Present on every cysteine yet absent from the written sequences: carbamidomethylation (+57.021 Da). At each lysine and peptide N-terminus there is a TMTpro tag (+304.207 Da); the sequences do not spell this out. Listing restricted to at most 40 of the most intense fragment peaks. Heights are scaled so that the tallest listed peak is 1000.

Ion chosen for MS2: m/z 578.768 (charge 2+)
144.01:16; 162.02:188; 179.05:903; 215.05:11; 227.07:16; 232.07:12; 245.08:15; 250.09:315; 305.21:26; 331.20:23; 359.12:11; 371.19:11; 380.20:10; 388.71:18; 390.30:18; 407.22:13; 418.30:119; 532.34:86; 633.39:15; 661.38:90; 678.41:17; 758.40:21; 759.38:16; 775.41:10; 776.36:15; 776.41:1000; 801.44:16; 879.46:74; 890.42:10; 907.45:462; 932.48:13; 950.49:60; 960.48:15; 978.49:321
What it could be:
#1 LNEDMAC (prob. 99%)
Mods: only the fixed ones | Formula: C40[13C]7H78N10[15N]2O17S2 | Backbone bonds with an ion: 6 of 6 | Protein match: Proteasome subunit alpha type-4 (Psma4, Q9R1P0) | Location: 68-74 | Neutral mass: 1155.521 Da | Specificity: one end was not made by the enzyme
Ions assigned: 179.05 -> y1+, 250.09 -> y2+, 418.30 -> b1+, 532.34 -> b2+, 661.38 -> b3+, 776.41 -> b4+, 907.45 -> b5+, 978.49 -> b6+, 232.07 -> y2-H2O+, 758.40 -> b4-H2O+, 759.38 -> b4-NH3+, 890.42 -> b5-NH3+, 960.48 -> b6-H2O+, 390.30 -> a1+, 633.39 -> a3+, 879.46 -> a5+, 950.49 -> a6+, 227.07 -> internal ED-H2O, 245.08 -> internal ED, 359.12 -> internal NED, 305.21 -> whole tag

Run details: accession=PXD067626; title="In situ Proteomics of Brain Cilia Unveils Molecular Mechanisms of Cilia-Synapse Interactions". The sample derives from Mus musculus. The protease here was trypsin. Spectra were acquired by HCD fragmentation.